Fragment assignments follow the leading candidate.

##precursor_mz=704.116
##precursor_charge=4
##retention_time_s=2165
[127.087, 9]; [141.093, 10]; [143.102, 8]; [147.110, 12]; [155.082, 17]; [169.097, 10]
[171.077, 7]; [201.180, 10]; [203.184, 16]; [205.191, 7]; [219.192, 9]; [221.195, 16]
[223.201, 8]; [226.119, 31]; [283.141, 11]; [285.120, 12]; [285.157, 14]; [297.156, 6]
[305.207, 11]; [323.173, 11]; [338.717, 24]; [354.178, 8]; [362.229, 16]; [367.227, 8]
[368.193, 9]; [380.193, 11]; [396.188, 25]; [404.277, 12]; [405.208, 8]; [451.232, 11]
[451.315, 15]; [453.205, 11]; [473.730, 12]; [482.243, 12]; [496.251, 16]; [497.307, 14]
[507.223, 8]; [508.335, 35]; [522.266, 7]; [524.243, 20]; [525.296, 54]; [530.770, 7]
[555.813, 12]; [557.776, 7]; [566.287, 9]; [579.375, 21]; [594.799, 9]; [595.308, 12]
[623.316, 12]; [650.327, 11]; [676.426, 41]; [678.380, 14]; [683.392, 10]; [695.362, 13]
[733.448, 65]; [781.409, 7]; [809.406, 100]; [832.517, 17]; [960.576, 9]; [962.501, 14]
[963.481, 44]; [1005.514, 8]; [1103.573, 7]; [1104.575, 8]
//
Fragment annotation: y1+ +K(+304.21) = 451.315, y2+ +G = 508.335, y3+ +A = 579.375, y4+ +P = 676.426, y4++ = 338.717, y5+ +G = 733.448, y5++ = 367.227, y6+ +V = 832.517, y8+ +GA = 960.576, y12++ = 678.380, b1+ +(+304.21)-G = 362.229, b2+ +Y = 525.296, b4+ +P(+15.99)G = 695.362, b5+ +N = 809.406, b7+ +PG = 963.481, a5+ = 781.409, internal PG-CO = 127.087, internal PG = 155.082, internal PA = 169.097, internal P(+15.99)G = 171.077, internal PQ = 226.119, internal GPQ = 283.141, internal P(+15.99)GN = 285.120, internal GAVG = 285.157, internal PAGA = 297.156, internal PGPA = 323.173, internal PQGA = 354.178, internal PAGAA = 368.193, internal PGPAG = 380.193, internal P(+15.99)GPQ = 396.188, internal P(+15.99)GPQG = 453.205, internal P(+15.99)GPQGA = 524.243
Peptide: (+304.21)-GYP(+15.99)GNPGPAGAAGAP(+15.99)GPQGAVGPAGK(+304.21)
Conf.: 35%
Other candidates: another sequence or form (65%)
Precursor neutral mass: 2812.435 Da

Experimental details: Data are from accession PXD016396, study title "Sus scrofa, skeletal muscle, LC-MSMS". In terms of species, the sample is from Sus scrofa domesticus. Weaned piglets were fed a control diet (1.31% lysine), a lysine-deficient diet (0.83%), or a lysine-deficient diet followed by rescue with the control level, to test whether satellite cells and the mTORC1 pathway mediate lysine-driven muscle growth. Longissimus dorsi muscle from day 28 was analysed by 8-plex iTRAQ proteomics, with the three diet groups multiplexed in each run. Experimental condition: run type: fraction series; strain: Duroc x Landrace x Large White crossbred; material: longissimus dorsi skeletal muscle; multiplexed diets: control (1.31% lysine), lysine deficiency (0.83% lysine), lysine rescue, pooled reference; fraction: 14. Digestion of the proteins employed trypsin. Acquisition details: instrument Orbitrap Fusion, fragmentation HCD.